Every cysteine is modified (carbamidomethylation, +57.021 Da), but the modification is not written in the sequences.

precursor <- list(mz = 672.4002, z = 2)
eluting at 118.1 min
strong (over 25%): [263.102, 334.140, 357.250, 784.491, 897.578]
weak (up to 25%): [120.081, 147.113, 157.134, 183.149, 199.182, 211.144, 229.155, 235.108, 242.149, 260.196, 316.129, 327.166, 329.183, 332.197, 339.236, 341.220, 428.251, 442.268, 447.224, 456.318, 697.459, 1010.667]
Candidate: DFALLSLQVPLK (very strong, 99%)
PTMs: none
Theoretical neutral mass: 1342.7860 Da
Mass error: -0.1 ppm
Intensity explained: 97%
Backbone bonds with an ion: 9 of 11
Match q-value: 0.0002
Measured neutral mass: 1342.786 Da
Stretches of unproven order: D1-F2, L7-Q8
Annotated peaks: 120.08 -> immonium F, 147.11 -> y1, 183.15 -> internal-PL-CO, 211.14 -> internal-PL, 235.11 -> a2, 242.15 -> internal-LQ, 260.20 -> y2, 263.10 -> b2, 316.13 -> b3-H2O, 329.18 -> internal-SLQ, 332.20 -> internal-FAL, 334.14 -> b3, 341.22 -> internal-LQV, 357.25 -> y3, 428.25 -> internal-SLQV, 442.27 -> internal-LSLQ, 447.22 -> b4, 456.32 -> y4, 697.46 -> y6, 784.49 -> y7, 897.58 -> y8, 1010.67 -> y9

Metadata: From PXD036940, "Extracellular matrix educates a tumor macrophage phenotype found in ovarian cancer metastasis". This sample is of Homo sapiens origin. Recorded for this sample: clinical group: ovarian cancer metastasis; extract: ECM enrichment, urea solubilization, trypsin digest. Proteins were digested with trypsin. Which instrument? Q Exactive.